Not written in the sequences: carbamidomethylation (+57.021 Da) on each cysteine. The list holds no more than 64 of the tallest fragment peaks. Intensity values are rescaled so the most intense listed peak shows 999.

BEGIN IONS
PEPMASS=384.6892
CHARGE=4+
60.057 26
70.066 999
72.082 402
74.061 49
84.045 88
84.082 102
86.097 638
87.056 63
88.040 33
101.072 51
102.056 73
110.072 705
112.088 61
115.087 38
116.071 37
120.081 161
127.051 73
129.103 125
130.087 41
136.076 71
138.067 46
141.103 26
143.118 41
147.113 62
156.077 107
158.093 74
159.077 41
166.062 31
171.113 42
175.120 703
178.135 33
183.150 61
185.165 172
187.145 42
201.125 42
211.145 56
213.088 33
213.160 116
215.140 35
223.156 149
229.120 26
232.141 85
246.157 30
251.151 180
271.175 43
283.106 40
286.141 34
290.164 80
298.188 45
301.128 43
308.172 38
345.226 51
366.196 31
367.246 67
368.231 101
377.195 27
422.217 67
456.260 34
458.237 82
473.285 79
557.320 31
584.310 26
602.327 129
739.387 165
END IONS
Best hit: HLGNPDYHEQLGR
Est. probability: 99%
PTMs: none
Chemical formula: C66H98N22O21
Mass error: +0.0 ppm
Bond coverage: 9 of 12
Species: Streptomyces rimosus
Neutral mass: 1534.728 Da
Stretches of unproven order: H1-L2, P5-Y7
Interpreted peaks:
imm. P	70.066
imm. H	110.072
y1	175.120
imm. L/I	86.097
b2	251.151
y6	739.387
a2	223.156
y5	602.327
imm. E-H2O	84.045
y2	232.141
b3-H2O	290.164
y4	473.285
y1-NH3	158.093
imm. E	102.056
imm. Y	136.076
b4	422.217
imm. N	87.056
imm. R-NH3	112.088
y3	345.226
imm. Q	101.072
internal YH	301.128
internal LG	171.113
internal LG-CO	143.118
b3	308.172
y4-NH3	456.260
imm. D	88.040
internal PD	213.088

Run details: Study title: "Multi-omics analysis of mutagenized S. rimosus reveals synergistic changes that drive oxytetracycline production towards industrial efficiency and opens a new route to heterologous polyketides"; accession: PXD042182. Origin (species): Streptomyces rimosus subsp. rimosus. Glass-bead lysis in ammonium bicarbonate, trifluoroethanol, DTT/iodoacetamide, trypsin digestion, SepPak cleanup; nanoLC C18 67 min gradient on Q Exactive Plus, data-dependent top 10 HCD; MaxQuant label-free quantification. Sample details: material: cells. Cleavage enzyme: trypsin. Charge deconvolution was applied to those fragments whose charge was readable.